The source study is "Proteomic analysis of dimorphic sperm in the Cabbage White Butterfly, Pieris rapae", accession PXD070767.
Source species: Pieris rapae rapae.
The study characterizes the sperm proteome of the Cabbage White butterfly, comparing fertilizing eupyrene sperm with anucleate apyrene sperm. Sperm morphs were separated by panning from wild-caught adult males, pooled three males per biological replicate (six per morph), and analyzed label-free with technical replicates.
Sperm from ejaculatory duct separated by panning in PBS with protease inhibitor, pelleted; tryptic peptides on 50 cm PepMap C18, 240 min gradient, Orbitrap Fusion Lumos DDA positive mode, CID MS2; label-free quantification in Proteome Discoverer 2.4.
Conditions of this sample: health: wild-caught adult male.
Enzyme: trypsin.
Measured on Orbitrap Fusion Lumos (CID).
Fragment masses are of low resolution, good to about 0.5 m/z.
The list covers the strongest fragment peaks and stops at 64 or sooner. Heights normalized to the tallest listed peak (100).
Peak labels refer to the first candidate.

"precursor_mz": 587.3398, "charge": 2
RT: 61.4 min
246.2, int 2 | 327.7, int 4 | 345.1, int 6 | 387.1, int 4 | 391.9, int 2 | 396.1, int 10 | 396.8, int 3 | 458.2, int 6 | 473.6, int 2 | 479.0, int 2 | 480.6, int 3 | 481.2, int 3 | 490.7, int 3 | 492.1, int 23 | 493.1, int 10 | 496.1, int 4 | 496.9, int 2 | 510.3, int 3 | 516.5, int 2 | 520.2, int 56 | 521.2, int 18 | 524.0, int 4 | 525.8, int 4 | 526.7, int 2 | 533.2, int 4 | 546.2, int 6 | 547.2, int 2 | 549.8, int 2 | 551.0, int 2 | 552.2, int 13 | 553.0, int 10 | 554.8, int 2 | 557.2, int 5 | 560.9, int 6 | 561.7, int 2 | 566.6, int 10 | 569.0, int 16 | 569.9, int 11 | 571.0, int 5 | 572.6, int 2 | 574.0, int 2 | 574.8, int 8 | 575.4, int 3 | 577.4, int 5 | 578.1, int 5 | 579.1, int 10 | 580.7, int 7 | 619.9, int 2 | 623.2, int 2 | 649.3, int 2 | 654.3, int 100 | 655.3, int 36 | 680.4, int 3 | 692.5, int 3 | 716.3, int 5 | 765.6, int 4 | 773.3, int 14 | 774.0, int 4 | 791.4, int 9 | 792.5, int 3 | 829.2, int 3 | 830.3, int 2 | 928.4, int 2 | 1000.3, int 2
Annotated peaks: 246.2 (y2 +AR), 345.1 (y3 +V), 458.2 (y4 +L), 557.2 (y5 +V), 654.3 (y6 +P), 791.4 (y7 +H), 396.1 (y7++), 520.2 (b5), 716.3 (b7 +PV), 928.4 (b9 +LV), 521.2 (b5 M+1), 655.3 (y6 M+1), 792.5 (y7 M+1)
Top hit: (pyro)-QASLHPVLVAR
How sure: 99%
Modified residues: cyclisation to pyroglutamate on the N-terminus | Calculated monoisotopic mass: 1172.6666 Da | Precursor mass error: -1.3 ppm | Matched intensity: 50% | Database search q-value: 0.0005 | Protein match: Uncharacterized protein (PMACD_LOCUS520, A0A821LBT9) | Protein positions: 23-33 | Order not shown by the fragments: Q1-L4, A10-R11